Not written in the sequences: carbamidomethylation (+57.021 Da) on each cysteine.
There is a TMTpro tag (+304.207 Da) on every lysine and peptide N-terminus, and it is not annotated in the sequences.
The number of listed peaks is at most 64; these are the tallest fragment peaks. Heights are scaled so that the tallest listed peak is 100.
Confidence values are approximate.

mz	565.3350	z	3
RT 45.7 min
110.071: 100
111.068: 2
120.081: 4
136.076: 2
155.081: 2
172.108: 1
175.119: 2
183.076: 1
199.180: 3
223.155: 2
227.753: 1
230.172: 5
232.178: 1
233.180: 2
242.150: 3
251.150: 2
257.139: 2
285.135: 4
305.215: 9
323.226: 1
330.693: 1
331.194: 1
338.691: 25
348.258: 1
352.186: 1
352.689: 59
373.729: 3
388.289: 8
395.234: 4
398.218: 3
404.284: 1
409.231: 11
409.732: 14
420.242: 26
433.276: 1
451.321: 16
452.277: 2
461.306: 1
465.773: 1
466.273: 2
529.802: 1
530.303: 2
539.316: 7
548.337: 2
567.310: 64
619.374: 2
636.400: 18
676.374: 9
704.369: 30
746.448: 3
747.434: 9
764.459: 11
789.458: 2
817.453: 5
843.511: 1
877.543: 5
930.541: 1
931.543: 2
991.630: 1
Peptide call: DFHLIQANK
Match confidence: confident
Mods: only the fixed ones; Formula: C65[13C]14H126N16[15N]4O20; Precursor error: +1.4 ppm; Bonds covered: 7 of 8; Organism: Homo sapiens; Residues the ladder does not order: A7-N8
Ions assigned: 451.321 y1; 636.400 y3; 764.459 y4; 877.543 y5; 420.242 b1; 567.310 b2; 704.369 b3; 352.689 b3++; 817.453 b4; 409.231 b4++; 930.541 b5; 465.773 b5++; 529.802 b6++; 548.337 y2-NH3; 619.374 y3-NH3; 746.448 y4-H2O; 747.434 y4-NH3; 539.316 a2; 676.374 a3; 789.458 a4; 223.155 int HL-CO; 242.150 int IQ; 251.150 int HL; 257.139 int FH-CO; 285.135 int FH; 398.218 int FHL; 110.071 Imm-H; 120.081 Imm-F; 305.215 tag ion; 931.543 b5 isotope

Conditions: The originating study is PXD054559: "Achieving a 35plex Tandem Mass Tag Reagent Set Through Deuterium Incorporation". Biological source: Homo sapiens. The sample: material: cells. Digestion enzyme: trypsin. The spectra were recorded with HCD fragmentation.